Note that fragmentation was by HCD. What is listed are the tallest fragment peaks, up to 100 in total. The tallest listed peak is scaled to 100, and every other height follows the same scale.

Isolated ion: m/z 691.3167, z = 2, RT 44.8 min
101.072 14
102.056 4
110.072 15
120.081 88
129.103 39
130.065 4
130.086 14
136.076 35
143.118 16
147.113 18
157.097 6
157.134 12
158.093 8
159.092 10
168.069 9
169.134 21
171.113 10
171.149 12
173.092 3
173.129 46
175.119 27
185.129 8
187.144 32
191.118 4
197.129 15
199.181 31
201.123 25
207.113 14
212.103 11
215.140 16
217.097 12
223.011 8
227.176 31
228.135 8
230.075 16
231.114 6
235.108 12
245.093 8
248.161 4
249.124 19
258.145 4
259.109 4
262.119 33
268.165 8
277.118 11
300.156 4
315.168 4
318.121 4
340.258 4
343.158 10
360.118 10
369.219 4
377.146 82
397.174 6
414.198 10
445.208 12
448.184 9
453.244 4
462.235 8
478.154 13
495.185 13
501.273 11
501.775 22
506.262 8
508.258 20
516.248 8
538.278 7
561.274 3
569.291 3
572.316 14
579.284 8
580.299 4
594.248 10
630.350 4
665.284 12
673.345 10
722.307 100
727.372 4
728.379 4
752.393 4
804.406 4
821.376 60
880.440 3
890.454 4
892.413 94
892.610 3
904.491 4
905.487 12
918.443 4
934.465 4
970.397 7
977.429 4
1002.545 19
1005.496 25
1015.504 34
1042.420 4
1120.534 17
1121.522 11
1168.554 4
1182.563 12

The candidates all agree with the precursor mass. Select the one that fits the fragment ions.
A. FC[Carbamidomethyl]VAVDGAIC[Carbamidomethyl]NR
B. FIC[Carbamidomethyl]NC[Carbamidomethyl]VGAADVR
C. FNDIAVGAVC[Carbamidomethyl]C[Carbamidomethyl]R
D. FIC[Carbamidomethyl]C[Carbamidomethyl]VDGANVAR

Answer: C
Matched fragment ions of the b and y series: 1 for A, 1 for B, 12 for C and 1 for D.

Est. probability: 0.90
Annotation: 175.119: y1; 495.185: y3; 594.248: y4; 665.284: y5; 722.307: y6; 821.376: y7; 892.413: y8; 1005.496: y9; 1120.534: y10; 262.119: b2; 377.146: b3; 561.274: b5; 158.093: y1-17; 318.121: y2-17; 478.154: y3-17; 245.093: b2-17; 360.118: b3-17; 228.135: int(AVG); 300.156: int(DIA); 414.198: int(NDIA); 120.081: immonium F